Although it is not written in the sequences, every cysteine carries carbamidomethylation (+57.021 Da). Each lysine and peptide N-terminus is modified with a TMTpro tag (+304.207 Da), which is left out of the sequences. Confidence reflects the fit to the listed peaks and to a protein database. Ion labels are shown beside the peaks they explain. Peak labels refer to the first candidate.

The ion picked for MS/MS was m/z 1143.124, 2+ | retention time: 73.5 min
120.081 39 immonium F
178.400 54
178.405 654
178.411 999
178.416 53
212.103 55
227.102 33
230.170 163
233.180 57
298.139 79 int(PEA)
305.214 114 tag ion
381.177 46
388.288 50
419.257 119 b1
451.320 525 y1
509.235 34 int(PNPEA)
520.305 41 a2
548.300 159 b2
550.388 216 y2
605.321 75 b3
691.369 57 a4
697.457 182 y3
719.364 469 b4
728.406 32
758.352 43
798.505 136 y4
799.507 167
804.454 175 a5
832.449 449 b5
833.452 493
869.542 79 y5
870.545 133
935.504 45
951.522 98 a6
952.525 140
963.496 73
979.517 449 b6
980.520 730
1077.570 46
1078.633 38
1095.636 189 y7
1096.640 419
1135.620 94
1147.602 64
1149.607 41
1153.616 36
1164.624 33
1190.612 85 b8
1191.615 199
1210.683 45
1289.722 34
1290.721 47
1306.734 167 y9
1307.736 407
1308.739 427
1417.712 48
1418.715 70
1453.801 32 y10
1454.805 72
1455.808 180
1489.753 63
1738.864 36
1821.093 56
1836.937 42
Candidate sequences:
1. NEGNIFPNPEATFVK - very strong, 99%
Elemental formula: C92[13C]14H163N21[15N]4O30
Protein: FACT complex subunit SPT16 (SUPT16H, Q9Y5B9)
Neutral mass: 2284.233 Da
Stretches of unproven order: P7-N8, P9-E10

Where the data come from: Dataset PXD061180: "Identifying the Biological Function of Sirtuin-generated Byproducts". The specimen is from Homo sapiens. The peptides result from digestion with trypsin. Instrument and fragmentation method: Orbitrap Fusion Lumos, HCD.